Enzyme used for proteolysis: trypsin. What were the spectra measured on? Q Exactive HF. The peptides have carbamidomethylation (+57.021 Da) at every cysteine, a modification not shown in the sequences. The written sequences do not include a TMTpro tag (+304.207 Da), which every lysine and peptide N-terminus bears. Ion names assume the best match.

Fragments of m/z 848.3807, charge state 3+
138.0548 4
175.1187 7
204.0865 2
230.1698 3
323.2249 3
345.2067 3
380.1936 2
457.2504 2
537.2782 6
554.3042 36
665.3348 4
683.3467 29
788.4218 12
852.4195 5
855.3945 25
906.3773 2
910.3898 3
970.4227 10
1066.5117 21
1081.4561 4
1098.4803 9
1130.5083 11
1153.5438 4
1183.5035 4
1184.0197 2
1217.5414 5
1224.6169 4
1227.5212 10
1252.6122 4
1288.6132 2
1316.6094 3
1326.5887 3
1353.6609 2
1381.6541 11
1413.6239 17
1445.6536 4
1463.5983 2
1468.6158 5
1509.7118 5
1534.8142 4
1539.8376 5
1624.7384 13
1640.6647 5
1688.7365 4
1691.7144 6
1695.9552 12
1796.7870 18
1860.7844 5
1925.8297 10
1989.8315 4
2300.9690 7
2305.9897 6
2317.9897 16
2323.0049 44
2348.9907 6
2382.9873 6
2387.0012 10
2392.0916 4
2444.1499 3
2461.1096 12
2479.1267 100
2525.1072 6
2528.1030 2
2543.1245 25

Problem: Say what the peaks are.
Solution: 175.12 y1 +R, 457.25 y4 +GPQ, 554.30 y5 +P, 683.35 y6 +E, 855.39 y8 +GD, 970.42 y9 +D, 1098.48 y10 +Q, 1227.52 y11 +E, 1326.59 y12 +V, 1413.62 y13 +S, 1691.71 y15 +YD, 852.42 b4, 1130.51 b6 +YD, 1217.54 b7 +S, 1316.61 b8 +V, 1445.65 b9 +E, 1688.74 b11 +QD, 1860.78 b13 +GD, 1989.83 b14 +E, 537.28 y5-NH3, 665.33 y6-H2O, 1081.46 y10-NH3, 788.42 b4-CH4SO, 1066.51 b6-CH4SO, 1153.54 b7-CH4SO, 1252.61 b8-CH4SO, 1381.65 b9-CH4SO, 1509.71 b10-CH4SO, 1624.74 b11-CH4SO, 1796.79 b13-CH4SO, 1925.83 b14-CH4SO, 1288.61 a8, 2543.12 precursor, 380.19 int. PGPQ

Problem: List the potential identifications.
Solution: M[+15.9949]REDYDSVEQDGDEPGPQR
Match confidence: confident